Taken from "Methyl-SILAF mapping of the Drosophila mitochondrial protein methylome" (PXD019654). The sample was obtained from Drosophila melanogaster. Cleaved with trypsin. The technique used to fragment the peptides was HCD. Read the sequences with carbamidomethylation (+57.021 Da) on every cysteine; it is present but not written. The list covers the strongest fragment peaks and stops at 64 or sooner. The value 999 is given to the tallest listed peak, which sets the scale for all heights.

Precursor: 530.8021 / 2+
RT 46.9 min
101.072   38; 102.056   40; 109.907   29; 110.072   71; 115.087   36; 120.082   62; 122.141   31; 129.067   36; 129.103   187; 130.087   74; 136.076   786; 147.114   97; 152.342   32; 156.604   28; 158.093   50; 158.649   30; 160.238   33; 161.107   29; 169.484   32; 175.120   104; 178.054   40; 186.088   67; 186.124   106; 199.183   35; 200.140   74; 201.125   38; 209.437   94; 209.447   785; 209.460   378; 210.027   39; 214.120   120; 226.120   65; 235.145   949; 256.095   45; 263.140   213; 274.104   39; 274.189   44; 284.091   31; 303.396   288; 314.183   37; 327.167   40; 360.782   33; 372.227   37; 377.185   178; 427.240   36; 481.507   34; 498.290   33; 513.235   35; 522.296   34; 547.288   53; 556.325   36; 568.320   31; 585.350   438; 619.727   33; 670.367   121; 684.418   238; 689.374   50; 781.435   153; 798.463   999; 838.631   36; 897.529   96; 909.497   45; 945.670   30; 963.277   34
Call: YVNVGRPQK, probability 0.99
Elemental formula: C47H77N15O13; Calculated mass: 1059.5825 Da; Intensity explained: 59%; Bonds covered: 6 of 8; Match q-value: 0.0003; From protein: IP11207p (TwdlX, Q8IR11); Species: Drosophila melanogaster; Measured neutral mass: 1059.590 Da; Stretches of unproven order: G5-R6, P7-Q8
Peak labels:
| m/z | ion |
|---|---|
| 101.072 | Q immonium |
| 129.103 | y1-H2O |
| 130.087 | y1-NH3 |
| 136.076 | Y immonium |
| 147.114 | y1 |
| 186.124 | int. VN-CO |
| 214.120 | int. VN |
| 226.120 | int. PQ |
| 235.145 | a2 |
| 263.140 | b2 |
| 372.227 | y3 |
| 377.185 | b3 |
| 568.320 | y5-NH3 |
| 585.350 | y5 |
| 684.418 | y6 |
| 689.374 | b6 |
| 781.435 | y7-NH3 |
| 798.463 | y7 |
| 897.529 | y8 |